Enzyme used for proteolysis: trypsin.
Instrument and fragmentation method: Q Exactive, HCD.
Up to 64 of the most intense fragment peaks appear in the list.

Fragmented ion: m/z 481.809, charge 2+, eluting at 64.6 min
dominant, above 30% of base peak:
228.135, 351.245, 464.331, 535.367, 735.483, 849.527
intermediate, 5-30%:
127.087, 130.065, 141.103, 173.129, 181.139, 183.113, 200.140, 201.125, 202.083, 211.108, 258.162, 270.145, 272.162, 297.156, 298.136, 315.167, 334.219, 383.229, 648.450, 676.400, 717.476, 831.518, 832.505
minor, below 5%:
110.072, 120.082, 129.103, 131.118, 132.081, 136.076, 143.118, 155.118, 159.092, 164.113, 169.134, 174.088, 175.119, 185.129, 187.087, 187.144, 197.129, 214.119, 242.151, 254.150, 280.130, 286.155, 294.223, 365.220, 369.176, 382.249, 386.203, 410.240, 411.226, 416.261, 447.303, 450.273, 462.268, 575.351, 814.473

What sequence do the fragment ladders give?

Precursor m/z 481.809, charge 2+, neutral mass 961.603 Da.

y-ion series, C-terminus onward, starting at 19.018 (water plus a proton):
y1 181.139: +162.121 = R(+6.02)
y2 294.223: +113.084 = L/I
y3 351.245: +57.022 = G
y4 464.331: +113.086 = L/I
y5 535.367: +71.036 = A
y6 648.450: +113.083 = L/I
y7 735.483: +87.033 = S
y8 849.527: +114.044 = N
From the final y ion to the full peptide (MH+): 113.08 = L/I

b ladder, starting at 1.007 for a proton, read from the N-terminus:
b2 228.135: +227.128 = a mass that would fit A + R, or L/I + N, or Q + V
b3 315.167: +87.032 = S

Matched peptide: LNSLAIGLR[+6.0201]. Calculated mass: 961.602 Da. The ladders do not distinguish L from I.

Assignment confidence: very high
Peak identities:
- 164.11: y1-NH3
- 173.13: int(SL-CO)
- 174.09: int(NS-CO)
- 181.14: y1
- 183.11: int(SL-H2O)
- 185.13: int(LA)
- 200.14: a2
- 201.13: int(SL)
- 202.08: int(NS)
- 211.11: b2-NH3
- 228.14: b2
- 242.15: int(AIG)
- 254.15: int(SLA-H2O)
- 272.16: int(SLA)
- 294.22: y2
- 297.16: b3-H2O
- 315.17: b3
- 334.22: y3-NH3
- 351.25: y3
- 386.20: int(NSLA)
- 410.24: b4-H2O
- 411.23: b4-NH3
- 416.26: y8-H2O++
- 447.30: y4-NH3
- 464.33: y4
- 535.37: y5
- 648.45: y6
- 717.48: y7-H2O
- 735.48: y7
- 831.52: y8-H2O
- 832.51: y8-NH3
- 849.53: y8